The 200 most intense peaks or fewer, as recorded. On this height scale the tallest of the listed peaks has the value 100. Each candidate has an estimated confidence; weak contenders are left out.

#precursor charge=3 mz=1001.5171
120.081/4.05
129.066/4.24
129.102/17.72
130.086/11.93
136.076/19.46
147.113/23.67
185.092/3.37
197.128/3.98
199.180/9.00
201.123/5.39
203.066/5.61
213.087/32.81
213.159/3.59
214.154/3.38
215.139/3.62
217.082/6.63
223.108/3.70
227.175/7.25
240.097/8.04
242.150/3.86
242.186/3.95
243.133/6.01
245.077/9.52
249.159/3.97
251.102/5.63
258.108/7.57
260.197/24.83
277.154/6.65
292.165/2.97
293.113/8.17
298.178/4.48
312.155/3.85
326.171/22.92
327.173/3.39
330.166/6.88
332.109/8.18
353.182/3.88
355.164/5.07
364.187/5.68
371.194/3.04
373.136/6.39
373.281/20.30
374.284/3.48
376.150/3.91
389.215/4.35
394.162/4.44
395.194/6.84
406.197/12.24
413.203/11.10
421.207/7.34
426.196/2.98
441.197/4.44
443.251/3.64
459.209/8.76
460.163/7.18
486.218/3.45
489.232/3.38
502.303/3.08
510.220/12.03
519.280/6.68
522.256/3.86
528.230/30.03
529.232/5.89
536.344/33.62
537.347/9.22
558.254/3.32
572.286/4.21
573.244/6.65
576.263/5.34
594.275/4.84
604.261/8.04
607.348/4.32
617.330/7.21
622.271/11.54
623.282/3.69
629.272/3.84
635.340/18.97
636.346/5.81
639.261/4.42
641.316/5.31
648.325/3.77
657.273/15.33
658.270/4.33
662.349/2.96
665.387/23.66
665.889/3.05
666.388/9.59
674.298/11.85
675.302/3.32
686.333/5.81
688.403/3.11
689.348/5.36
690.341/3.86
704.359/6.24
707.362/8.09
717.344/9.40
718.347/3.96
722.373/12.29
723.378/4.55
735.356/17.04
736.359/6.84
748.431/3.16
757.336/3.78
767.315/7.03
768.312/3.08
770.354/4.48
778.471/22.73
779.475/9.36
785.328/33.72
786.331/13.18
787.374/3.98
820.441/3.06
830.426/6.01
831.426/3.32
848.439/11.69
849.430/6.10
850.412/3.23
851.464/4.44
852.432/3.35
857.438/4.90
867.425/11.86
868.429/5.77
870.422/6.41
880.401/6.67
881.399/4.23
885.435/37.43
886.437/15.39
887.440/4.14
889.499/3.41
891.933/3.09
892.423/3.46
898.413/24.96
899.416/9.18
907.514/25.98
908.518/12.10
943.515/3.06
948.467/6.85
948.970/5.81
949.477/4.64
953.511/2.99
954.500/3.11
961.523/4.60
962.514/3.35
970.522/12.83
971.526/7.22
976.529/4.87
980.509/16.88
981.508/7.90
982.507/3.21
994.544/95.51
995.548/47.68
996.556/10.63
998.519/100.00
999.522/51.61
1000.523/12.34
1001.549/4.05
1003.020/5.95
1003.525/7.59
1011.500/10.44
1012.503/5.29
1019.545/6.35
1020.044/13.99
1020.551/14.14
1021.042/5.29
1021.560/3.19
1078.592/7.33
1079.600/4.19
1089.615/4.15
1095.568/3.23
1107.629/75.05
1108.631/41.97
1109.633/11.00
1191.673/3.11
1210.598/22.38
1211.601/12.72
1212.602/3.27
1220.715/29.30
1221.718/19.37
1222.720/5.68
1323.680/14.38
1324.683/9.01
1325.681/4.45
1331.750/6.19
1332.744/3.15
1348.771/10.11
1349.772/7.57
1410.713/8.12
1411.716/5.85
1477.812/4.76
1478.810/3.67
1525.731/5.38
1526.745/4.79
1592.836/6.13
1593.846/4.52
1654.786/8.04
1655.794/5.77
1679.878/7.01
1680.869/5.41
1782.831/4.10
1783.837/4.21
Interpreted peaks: 147.113 is y1; 260.197 is y2; 373.281 is y3; 536.344 is y4; 665.387 is y5; 778.471 is y6; 907.514 is y7; 994.544 is y8; 1107.629 is y9; 1220.715 is y10; 1348.771 is y11; 1477.812 is y12; 1592.836 is y13; 1679.878 is y14; 954.500 is y16²⁺; 292.165 is b2; 421.207 is b3; 522.256 is b4; 635.340 is b5; 722.373 is b6; 885.435 is b7; 998.519 is b8; 1095.568 is b9; 1210.598 is b10; 1323.680 is b11; 662.349 is b11²⁺; 1410.713 is b12; 1525.731 is b13; 1654.786 is b14; 1782.831 is b15; 891.933 is b15²⁺; 948.467 is b16²⁺; 129.102 is y1-H2O; 130.086 is y1-NH3; 242.186 is y2-H2O; 889.499 is y7-H2O; 976.529 is y8-H2O; 1089.615 is y9-H2O; 1331.750 is y11-NH3; 617.330 is b5-H2O; 704.359 is b6-H2O; 867.425 is b7-H2O; 980.509 is b8-H2O; 607.348 is a5; 857.438 is a7; 970.522 is a8; 185.092 is internal PD-CO; 197.128 is internal TL-H2O; 199.180 is internal LL-CO; 201.123 is internal LS; 203.066 is internal SD; 213.087 is internal PD; 214.154 is internal QL-CO; 215.139 is internal TL; 217.082 is internal SE; 223.108 is internal SY-CO; 227.175 is internal LL; 240.097 is internal EQ-H2O; 242.150 is internal QL; 243.133 is internal EI; 245.077 is internal DE; 249.159 is internal YL-CO; 251.102 is internal SY; 258.108 is internal EQ; 277.154 is internal YL; 293.113 is internal YE; 312.155 is internal LSE-H2O; 326.171 is internal LPD; 330.166 is internal LSE; 332.109 is internal SDE; 353.182 is internal EQL-H2O; 364.187 is internal LSY; 371.194 is internal EQL; 373.136 is internal DEQ; 376.150 is internal YET-H2O; 394.162 is internal YET; 406.197 is internal IEY; 413.203 is internal PDLS; 443.251 is internal LLSE; 459.209 is internal SEIE; 486.218 is internal DEQL; 489.232 is internal YLPD; 519.280 is internal IEYL; 528.230 is internal PDLSD; 657.273 is internal PDLSDE; 136.076 is imm. Y; 327.173 is internal LPD iso1; 374.284 is y3 iso1; 529.232 is internal PDLSD iso1; 537.347 is y4 iso1; 636.346 is b5 iso1; 658.270 is internal PDLSDE iso1; 666.388 is y5 iso1; 723.378 is b6 iso1; 779.475 is y6 iso1; 868.429 is b7-H2O iso1; 886.437 is b7 iso1; 887.440 is b7 iso2; 908.518 is y7 iso1; 948.970 is b16²⁺ iso1; 949.477 is b16²⁺ iso2; 971.526 is a8 iso1; 981.508 is b8-H2O iso1; 982.507 is b8-H2O iso2; 995.548 is y8 iso1; 996.556 is y8 iso2; 999.522 is b8 iso1; 1000.523 is b8 iso2; 1108.631 is y9 iso1; 1109.633 is y9 iso2; 1211.601 is b10 iso1; 1212.602 is b10 iso2; 1221.718 is y10 iso1; 1222.720 is y10 iso2; 1324.683 is b11 iso1; 1325.681 is b11 iso2; 1332.744 is y11-NH3 iso1; 1349.772 is y11 iso1; 1411.716 is b12 iso1; 1478.810 is y12 iso1; 1526.745 is b13 iso1; 1593.846 is y13 iso1; 1655.794 is b14 iso1; 1680.869 is y14 iso1; 1783.837 is b15 iso1
Possible sequences:
- KYETLSYLPDLSDEQLLSEIEYLLK	almost certain
Modified residues: none
Elemental formula: C138H216N28O46
Calculated mass: 3001.5424 Da
Backbone bonds with an ion: 23 of 24
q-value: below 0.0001
Residues the ladder does not order: K1-Y2

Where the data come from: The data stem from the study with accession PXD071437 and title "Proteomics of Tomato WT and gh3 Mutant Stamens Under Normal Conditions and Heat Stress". Species of origin: Solanum lycopersicum. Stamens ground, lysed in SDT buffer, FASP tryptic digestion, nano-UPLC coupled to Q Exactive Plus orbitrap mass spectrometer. Experimental condition: strain: Micro-Tom; material: stamens from 10 mm floral buds. Proteins were subjected to digestion with trypsin.